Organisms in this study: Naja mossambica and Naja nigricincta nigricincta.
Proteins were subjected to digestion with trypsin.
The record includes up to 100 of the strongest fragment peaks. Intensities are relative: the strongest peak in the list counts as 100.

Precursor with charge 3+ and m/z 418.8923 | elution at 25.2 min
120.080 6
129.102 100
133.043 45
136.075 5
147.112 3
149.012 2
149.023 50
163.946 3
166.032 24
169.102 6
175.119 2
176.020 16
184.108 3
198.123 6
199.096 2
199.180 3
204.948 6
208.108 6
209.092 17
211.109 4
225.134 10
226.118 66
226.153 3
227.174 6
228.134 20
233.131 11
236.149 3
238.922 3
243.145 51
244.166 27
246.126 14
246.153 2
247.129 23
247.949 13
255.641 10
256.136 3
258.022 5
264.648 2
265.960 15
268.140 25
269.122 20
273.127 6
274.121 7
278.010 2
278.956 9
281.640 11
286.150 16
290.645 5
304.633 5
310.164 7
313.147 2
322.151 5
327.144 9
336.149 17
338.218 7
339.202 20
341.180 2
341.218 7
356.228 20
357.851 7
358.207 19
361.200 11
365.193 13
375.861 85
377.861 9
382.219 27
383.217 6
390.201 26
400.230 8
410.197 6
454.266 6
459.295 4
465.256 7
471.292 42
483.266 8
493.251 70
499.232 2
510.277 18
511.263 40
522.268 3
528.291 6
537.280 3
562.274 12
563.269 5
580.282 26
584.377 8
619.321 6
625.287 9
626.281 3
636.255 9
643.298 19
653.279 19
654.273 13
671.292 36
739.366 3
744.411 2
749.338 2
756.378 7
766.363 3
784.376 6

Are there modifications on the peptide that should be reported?
Modified: yes (carbamidomethylation on C5).

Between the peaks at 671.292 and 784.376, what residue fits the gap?
The residue mass of leucine or isoleucine (L/I) is 113.084, which matches the gap of 113.084.

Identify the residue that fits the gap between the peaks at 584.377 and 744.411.
The spacing of 160.034 matches cysteine (C) with carbamidomethylation, whose residue mass is 160.031.

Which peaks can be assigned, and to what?
b4-H2O = 493.251; imm C(cam) = 133.043; y4 = 471.292; b4 = 511.263; b5 = 671.292; internal RPQ = 382.219; y2 = 244.166; b2-H2O = 268.140; b4-H2O++ = 247.129; internal LNK = 356.228; b2-NH3 = 269.122; b5-H2O = 653.279; y3 = 358.207; a5 = 643.298; b5++ = 336.149; b2 = 286.150; b3-H2O = 365.193; b5-NH3 = 654.273; b5-H2O++ = 327.144; y5 = 584.377; a4 = 483.266; a6 = 756.378; internal ILN = 341.218; y4-NH3 = 454.266; b6 = 784.376; y2-H2O = 226.153; y4++ = 236.149; b4++ = 256.136; b6-H2O = 766.363; internal PQC(+57.02)I = 499.232; y6 = 744.411; y3-NH3 = 341.180

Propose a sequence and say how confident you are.
ERPQC(+57.02)ILNKP (0.99)

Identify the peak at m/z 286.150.
The annotation at m/z 286.150 is b2, which stands for the first 2 residues (ER), charge 1+.

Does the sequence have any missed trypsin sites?
None were missed.